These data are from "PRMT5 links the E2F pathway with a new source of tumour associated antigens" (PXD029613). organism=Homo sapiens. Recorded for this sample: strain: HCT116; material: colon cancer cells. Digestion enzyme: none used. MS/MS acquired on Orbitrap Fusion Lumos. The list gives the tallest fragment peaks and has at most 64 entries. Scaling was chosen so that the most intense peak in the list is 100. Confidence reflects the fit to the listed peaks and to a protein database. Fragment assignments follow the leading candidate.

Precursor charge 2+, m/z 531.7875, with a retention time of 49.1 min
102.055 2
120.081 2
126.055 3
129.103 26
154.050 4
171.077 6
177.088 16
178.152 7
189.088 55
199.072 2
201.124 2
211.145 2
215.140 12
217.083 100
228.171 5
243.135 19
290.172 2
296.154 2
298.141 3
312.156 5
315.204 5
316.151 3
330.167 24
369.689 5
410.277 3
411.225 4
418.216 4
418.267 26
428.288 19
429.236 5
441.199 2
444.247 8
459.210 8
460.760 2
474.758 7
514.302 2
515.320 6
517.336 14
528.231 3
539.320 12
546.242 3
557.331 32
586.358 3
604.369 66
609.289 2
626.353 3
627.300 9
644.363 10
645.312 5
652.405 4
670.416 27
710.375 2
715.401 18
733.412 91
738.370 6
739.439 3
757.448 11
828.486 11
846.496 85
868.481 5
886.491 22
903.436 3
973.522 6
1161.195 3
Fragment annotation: 177.088 = y2, 290.172 = y3, 418.267 = y4, 517.336 = y5, 604.369 = y6, 733.412 = y7, 846.496 = y8, 217.083 = b2, 330.167 = b3, 459.210 = b4, 546.242 = b5, 645.312 = b6, 886.491 = b8, 973.522 = b9, 586.358 = y6-H2O, 715.401 = y7-H2O, 828.486 = y8-H2O, 199.072 = b2-H2O, 312.156 = b3-H2O, 441.199 = b4-H2O, 528.231 = b5-H2O, 627.300 = b6-H2O, 868.481 = b8-H2O, 189.088 = a2, 201.124 = int. IS, 215.140 = int. EI-CO, 228.171 = int. VK, 243.135 = int. EI, 298.141 = int. ESV-H2O, 315.204 = int. SVK, 316.151 = int. ESV, 428.288 = int. SVKI, 429.236 = int. IESV, 444.247 = int. ESVK, 102.055 = E immonium
Possible identities: {"SEIESVKISA": "99%"}
Mods: none
Theoretical neutral mass: 1061.5605 Da
Mass error: -0.0 ppm
Share of listed intensity explained: 77%
Backbone bonds with an ion: 8 of 9
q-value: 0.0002
From protein: Centromere protein U (CENPU, Q71F23)
Species: Homo sapiens